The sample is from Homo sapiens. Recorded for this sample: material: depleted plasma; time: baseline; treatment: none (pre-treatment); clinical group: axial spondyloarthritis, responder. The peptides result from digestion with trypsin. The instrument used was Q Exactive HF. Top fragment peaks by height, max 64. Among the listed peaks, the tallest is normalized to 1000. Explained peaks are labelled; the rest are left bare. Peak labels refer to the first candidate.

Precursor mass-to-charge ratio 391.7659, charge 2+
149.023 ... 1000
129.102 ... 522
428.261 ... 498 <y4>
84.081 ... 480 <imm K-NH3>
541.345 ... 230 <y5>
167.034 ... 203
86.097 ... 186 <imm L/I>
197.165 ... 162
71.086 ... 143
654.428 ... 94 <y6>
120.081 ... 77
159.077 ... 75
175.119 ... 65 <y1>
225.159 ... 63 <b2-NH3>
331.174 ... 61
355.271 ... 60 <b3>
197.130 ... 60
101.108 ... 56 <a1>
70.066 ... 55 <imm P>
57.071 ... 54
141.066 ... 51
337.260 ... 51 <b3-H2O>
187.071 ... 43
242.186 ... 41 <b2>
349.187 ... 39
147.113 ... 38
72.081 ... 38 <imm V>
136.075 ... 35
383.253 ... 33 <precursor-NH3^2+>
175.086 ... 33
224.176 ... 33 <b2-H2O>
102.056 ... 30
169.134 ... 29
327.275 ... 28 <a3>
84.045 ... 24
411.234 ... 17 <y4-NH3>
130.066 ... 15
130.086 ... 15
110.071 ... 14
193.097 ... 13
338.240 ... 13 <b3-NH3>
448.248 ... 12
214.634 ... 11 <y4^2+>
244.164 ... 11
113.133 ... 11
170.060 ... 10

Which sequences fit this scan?
KLLPVGR (very likely, 95%)

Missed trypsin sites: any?
The count is 1, after K1.

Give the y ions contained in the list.
y1, y4, y5 and y6.

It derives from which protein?
Complement C3 (C3, P01024), residues 155 to 161.